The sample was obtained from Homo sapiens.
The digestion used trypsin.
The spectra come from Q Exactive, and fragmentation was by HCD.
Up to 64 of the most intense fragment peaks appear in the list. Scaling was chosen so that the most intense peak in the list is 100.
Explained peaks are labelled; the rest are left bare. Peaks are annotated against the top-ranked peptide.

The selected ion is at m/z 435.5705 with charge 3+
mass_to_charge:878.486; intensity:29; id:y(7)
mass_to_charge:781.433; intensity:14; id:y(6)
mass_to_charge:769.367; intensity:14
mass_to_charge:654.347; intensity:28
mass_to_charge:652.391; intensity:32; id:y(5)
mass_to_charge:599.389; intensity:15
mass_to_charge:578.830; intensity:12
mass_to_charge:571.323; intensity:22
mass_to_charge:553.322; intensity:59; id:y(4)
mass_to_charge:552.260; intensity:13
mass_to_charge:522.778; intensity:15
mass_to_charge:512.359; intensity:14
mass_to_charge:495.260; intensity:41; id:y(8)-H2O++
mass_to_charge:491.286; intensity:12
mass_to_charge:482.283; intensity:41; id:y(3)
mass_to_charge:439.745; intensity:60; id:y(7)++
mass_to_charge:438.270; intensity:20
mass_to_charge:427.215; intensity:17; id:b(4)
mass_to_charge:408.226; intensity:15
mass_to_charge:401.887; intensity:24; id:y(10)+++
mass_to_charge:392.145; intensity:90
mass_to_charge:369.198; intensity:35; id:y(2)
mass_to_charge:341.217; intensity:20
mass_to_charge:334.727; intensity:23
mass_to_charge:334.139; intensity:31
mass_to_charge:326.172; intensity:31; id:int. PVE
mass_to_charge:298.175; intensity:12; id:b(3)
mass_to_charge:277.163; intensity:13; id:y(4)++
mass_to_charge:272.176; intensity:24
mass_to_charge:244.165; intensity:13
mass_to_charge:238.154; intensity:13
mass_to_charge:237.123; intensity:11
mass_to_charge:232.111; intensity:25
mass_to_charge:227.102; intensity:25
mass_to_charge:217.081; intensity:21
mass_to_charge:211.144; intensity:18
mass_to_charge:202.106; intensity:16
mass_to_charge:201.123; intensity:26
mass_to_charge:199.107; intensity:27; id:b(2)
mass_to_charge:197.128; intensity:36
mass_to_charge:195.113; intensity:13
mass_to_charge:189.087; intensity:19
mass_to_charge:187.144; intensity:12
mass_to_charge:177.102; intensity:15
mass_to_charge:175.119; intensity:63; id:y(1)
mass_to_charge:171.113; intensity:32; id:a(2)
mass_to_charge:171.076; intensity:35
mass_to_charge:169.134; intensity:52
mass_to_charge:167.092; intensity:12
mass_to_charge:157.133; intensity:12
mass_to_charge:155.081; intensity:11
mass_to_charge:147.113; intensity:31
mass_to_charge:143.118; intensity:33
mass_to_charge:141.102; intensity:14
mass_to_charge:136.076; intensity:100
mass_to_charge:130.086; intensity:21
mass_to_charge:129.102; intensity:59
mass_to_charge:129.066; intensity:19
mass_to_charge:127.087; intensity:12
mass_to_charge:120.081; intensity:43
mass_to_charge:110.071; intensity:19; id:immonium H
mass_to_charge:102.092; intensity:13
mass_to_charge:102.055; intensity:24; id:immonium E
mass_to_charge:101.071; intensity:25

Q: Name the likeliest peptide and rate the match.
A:
* TPVEPEVAIH[Carbamidomethyl]R: 90%